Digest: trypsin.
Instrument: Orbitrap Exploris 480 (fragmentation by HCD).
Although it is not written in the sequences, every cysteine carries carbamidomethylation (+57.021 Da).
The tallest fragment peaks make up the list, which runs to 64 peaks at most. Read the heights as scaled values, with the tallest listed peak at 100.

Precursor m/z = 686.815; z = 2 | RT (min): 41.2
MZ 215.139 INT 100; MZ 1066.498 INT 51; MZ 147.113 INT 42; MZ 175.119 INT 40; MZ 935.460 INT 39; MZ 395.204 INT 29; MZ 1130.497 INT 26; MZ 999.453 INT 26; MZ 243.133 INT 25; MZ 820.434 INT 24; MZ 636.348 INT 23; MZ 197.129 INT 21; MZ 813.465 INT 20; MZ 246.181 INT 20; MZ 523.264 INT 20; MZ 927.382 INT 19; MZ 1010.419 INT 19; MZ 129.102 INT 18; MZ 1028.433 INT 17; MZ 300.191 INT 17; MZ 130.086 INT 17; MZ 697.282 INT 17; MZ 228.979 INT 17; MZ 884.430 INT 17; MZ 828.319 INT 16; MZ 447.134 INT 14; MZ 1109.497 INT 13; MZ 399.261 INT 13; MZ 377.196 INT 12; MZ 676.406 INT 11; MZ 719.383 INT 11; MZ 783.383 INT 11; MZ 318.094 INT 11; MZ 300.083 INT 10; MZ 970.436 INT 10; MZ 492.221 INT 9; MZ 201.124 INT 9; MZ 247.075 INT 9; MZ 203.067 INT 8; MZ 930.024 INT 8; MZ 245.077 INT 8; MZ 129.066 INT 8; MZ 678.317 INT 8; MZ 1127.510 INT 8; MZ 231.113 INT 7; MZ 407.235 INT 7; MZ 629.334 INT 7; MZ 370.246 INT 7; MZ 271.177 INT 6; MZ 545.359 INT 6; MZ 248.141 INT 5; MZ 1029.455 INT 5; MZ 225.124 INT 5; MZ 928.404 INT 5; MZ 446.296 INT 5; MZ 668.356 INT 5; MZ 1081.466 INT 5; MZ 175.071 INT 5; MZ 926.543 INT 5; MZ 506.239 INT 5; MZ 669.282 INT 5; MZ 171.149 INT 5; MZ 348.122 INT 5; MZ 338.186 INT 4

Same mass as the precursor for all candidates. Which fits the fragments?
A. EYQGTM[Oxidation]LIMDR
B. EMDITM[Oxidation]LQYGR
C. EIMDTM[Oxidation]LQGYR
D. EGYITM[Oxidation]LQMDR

Answer: C

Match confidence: 99%
Peak assignments:
175.119	y1
338.186	y2
395.204	y3
523.264	y4
636.348	y5
783.383	y6
884.430	y7
999.453	y8
1130.497	y9
243.133	b2
377.196	y3-18
506.239	y4-17
719.383	y6-64
820.434	y7-64
935.460	y8-64
1066.498	y9-64
225.124	b2-18
215.139	a2
348.122	int. MDT